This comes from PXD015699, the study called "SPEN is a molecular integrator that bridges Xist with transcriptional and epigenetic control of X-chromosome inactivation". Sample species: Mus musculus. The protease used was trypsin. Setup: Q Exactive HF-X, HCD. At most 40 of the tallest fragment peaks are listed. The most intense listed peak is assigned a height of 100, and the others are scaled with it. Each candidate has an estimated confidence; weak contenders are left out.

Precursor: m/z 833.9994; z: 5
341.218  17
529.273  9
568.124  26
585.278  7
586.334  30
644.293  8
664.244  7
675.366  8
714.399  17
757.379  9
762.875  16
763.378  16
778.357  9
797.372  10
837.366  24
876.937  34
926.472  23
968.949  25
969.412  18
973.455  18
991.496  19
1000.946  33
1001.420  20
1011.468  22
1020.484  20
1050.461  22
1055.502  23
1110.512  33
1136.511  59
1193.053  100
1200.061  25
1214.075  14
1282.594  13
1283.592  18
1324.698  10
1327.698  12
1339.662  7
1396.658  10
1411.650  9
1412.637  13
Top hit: DYYSRKEEQEVQATLESEEVDLNAGLHGNWTLENAK [60%] or anything else [40%]
Measured neutral mass: 4164.961 Da
Fragment ions: y10 2+ = 585.28; y6 = 675.37; y14 2+ = 762.88; y14 2+ 13C = 763.38; b12 2+ = 778.36; y16 2+ = 876.94; y17 2+ = 926.47; y19 2+ = 1055.50; y12 = 1339.66